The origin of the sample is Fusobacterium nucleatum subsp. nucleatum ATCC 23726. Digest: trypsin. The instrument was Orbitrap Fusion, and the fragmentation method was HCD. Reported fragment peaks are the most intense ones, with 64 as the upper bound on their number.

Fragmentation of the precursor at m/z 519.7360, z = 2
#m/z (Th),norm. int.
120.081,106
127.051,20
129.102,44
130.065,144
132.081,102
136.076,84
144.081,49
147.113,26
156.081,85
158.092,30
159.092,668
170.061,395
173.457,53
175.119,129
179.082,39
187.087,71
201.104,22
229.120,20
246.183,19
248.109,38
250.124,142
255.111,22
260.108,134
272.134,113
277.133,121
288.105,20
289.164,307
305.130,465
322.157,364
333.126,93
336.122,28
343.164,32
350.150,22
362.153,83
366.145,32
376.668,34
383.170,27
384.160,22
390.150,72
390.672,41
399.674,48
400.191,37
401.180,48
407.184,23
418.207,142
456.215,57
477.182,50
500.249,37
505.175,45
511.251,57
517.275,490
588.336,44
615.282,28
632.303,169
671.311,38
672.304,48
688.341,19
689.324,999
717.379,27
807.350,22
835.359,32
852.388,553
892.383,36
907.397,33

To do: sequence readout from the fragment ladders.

Precursor m/z 519.7360, charge 2+, neutral mass 1037.457 Da.

Start at 19.018 (water plus a proton) and follow the y series from the C-terminus:
y1 175.119: +156.101 = R
y2 289.164: +114.045 = N
y3 418.207: +129.043 = E
y4 517.275: +99.068 = V
y5 632.303: +115.028 = perhaps D
y6 689.324: +57.021 = G
y7 852.388: +163.064 = Y
The last y ion falls 186.08 short of MH+, which corresponds to W

Putting the steps together: WYG[115.028]VENR. This is not a full sequence.

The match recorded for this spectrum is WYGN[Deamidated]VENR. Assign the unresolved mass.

115.028 Da is N[Deamidated], whose residues add up to 115.027.
The whole peptide comes to 1037.457 Da, against 1037.457 measured.

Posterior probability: 0.99
Fragment assignments: 689.324 (y6) | 159.092 (immonium W) | 852.388 (y7) | 517.275 (y4) | 322.157 (a2) | 289.164 (y2) | 632.303 (y5) | 418.207 (y3) | 175.119 (y1) | 272.134 (y2-NH3) | 136.076 (immonium Y) | 401.180 (y3-NH3) | 672.304 (y6-NH3) | 505.175 (b4-NH3) | 671.311 (y6-H2O) | 500.249 (y4-NH3) | 835.359 (y7-NH3) | 343.164 (internal-VEN) | 158.092 (y1-NH3) | 336.122 (internal-YGN[Deamidated]) | 615.282 (y5-NH3) | 350.150 (b2) | 229.120 (internal-VE)